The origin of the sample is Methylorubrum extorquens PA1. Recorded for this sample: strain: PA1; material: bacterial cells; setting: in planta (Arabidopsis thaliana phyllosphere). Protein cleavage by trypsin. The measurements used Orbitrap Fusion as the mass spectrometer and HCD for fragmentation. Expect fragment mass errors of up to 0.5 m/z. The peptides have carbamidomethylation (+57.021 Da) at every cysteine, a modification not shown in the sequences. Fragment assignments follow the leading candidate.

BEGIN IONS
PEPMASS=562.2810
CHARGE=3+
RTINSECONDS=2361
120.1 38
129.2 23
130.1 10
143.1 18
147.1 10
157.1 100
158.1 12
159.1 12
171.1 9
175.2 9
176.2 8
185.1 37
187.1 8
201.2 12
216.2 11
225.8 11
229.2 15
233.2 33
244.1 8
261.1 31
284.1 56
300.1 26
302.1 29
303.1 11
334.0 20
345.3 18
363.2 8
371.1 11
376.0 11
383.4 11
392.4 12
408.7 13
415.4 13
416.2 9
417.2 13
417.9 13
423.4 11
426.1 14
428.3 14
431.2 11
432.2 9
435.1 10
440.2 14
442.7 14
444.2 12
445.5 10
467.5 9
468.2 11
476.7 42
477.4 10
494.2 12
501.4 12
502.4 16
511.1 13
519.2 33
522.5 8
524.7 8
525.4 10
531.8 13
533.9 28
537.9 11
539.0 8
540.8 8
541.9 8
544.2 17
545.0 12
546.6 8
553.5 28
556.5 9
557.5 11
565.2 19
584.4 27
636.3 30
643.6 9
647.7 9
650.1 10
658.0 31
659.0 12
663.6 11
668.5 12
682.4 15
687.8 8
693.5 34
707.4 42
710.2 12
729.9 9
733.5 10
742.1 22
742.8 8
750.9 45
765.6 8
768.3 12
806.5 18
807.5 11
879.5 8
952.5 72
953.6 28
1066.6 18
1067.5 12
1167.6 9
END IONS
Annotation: imm. F at 120.1; a2 or y1-H2O at 157.1; y1 at 175.2; b2 at 185.1; b3 at 300.1; b4 at 371.1; y7++ at 428.3; y8++ at 476.7; y9++ at 533.9; y4 at 553.5; parent-H2O+++ at 556.5; y10++ at 584.4; y11++ at 658.0; y12++ at 693.5; y13++ at 750.9; y6 at 768.3; y8 at 952.5; y8 13C at 953.6; y9 at 1066.6; y9 13C at 1067.5; y10 at 1167.6
Best match: ALN(+0.98)AFTNPSTNSYKR
ID confidence: very strong, 99%
Alternative assignments: n/a
Modifications: deamidation on N3
Formula: C73H113N21O25
Bonds covered: 10 of 14
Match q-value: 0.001
Observed mass: 1683.821 Da